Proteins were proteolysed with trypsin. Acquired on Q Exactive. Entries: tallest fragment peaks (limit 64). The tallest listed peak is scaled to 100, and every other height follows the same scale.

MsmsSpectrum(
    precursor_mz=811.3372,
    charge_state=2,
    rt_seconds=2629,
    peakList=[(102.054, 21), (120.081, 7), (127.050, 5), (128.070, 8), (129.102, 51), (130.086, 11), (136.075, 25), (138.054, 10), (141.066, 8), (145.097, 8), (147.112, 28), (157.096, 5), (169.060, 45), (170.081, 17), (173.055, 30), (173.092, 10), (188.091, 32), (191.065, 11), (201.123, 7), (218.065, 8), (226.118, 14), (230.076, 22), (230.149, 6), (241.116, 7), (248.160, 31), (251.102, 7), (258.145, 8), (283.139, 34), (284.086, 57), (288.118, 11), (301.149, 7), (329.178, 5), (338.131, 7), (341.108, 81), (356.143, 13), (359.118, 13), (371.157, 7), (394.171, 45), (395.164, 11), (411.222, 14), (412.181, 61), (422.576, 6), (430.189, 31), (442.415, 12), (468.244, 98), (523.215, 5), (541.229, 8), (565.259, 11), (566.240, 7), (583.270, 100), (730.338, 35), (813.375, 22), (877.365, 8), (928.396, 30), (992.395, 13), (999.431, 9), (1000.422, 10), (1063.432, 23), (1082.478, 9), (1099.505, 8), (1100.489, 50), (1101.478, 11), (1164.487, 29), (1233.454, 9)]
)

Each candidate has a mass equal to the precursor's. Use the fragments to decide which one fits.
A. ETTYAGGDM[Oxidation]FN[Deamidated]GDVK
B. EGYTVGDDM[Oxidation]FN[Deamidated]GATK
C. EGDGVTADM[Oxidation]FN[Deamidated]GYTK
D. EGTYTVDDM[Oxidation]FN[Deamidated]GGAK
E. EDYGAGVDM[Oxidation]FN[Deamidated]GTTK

Answer: C

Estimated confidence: 0.99
Fragment annotation:
147.11 → y1
248.16 → y2
411.22 → y3
468.24 → y4
583.27 → y5
730.34 → y6
877.37 → y7
992.40 → y8
1063.43 → y9
1164.49 → y10
359.12 → b4
129.10 → y1-H2O
130.09 → y1-NH3
230.15 → y2-H2O
565.26 → y5-H2O
566.24 → y5-NH3
813.38 → y7-CH4SO
430.19 → y7-H2O 2+
928.40 → y8-CH4SO
999.43 → y9-CH4SO
523.22 → y9-H2O 2+
1100.49 → y10-CH4SO
169.06 → b2-H2O
284.09 → b3-H2O
341.11 → b4-H2O
541.23 → b6-H2O
102.05 → a1
145.10 → int. TA-CO
157.10 → int. GV
173.06 → int. GD
173.09 → int. TA
201.12 → int. VT
230.08 → int. GDG
258.15 → int. GVT
288.12 → int. TAD
329.18 → int. GVTA
120.08 → imm F
136.08 → imm Y